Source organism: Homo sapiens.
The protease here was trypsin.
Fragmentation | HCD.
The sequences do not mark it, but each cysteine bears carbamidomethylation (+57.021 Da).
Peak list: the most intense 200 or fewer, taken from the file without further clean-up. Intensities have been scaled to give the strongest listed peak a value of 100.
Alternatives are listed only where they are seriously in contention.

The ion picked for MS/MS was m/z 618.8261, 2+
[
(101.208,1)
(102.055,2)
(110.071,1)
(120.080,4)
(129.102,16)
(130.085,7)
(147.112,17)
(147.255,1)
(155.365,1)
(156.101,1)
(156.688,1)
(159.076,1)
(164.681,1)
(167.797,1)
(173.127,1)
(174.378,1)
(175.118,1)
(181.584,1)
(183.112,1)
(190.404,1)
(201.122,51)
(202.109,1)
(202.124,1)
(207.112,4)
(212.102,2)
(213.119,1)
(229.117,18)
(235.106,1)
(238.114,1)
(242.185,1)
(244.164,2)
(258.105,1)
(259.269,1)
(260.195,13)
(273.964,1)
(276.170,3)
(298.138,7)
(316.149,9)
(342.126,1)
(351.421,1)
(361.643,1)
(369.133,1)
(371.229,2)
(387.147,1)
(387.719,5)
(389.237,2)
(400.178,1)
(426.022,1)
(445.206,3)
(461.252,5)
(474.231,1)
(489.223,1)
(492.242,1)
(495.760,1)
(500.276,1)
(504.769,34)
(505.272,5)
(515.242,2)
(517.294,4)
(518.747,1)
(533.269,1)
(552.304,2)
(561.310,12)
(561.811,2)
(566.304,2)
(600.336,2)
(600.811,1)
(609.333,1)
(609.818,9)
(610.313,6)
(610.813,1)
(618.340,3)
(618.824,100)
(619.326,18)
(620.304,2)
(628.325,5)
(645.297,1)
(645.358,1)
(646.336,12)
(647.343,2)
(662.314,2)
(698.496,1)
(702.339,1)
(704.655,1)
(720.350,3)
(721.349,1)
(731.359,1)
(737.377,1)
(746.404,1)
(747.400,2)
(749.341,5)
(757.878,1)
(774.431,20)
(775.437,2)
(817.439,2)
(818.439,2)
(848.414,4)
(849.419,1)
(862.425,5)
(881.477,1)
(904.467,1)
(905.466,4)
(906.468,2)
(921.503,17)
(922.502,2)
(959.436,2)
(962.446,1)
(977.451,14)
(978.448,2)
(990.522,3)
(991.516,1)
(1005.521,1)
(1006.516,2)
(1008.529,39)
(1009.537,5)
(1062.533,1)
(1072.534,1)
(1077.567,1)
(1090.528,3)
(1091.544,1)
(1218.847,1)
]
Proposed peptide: DLSFKEQELK
Confidence: confident, 99%
Modifications: none
Chemical formula: C55H89N13O19
Bond coverage: 9 of 9
Source protein: Mitogen-activated protein kinase kinase kinase 20 (MAP3K20, Q9NYL2)
Protein's organism: Homo sapiens
Neutral mass: 1235.638 Da
Residues the ladder does not order: none
Annotated peaks: 147.112 y1 | 260.195 y2 | 389.237 y3 | 517.294 y4 | 646.336 y5 | 774.431 y6 | 387.719 y6²⁺ | 921.503 y7 | 461.252 y7²⁺ | 1008.529 y8 | 504.769 y8²⁺ | 561.310 y9²⁺ | 229.117 b2 | 316.149 b3 | 720.350 b6 | 848.414 b7 | 977.451 b8 | 1090.528 b9 | 129.102 y1-H2O | 130.085 y1-NH3 | 242.185 y2-H2O | 371.229 y3-H2O | 628.325 y5-H2O | 904.467 y7-NH3 | 990.522 y8-H2O | 495.760 y8-H2O²⁺ | 552.304 y9-H2O²⁺ | 298.138 b3-H2O | 445.206 b4-H2O | 702.339 b6-H2O | 959.436 b8-H2O | 1072.534 b9-H2O | 201.122 a2 | 1062.533 a9 | 609.818 p-H2O²⁺ | 618.824 p²⁺ | 207.112 internal SF-CO | 235.106 internal SF | 258.105 internal EQ | 276.170 internal FK | 387.147 internal EQE | 492.242 internal SFKE | 515.242 internal KEQE | 533.269 internal FKEQ | 102.055 Imm-E | 120.080 Imm-F | 202.124 a2 iso1 | 505.272 y8²⁺ iso1 | 561.811 y9²⁺ iso1 | 619.326 p²⁺ iso1 | 647.343 y5 iso1 | 721.349 b6 iso1 | 775.437 y6 iso1 | 849.419 b7 iso1 | 922.502 y7 iso1 | 978.448 b8 iso1 | 1009.537 y8 iso1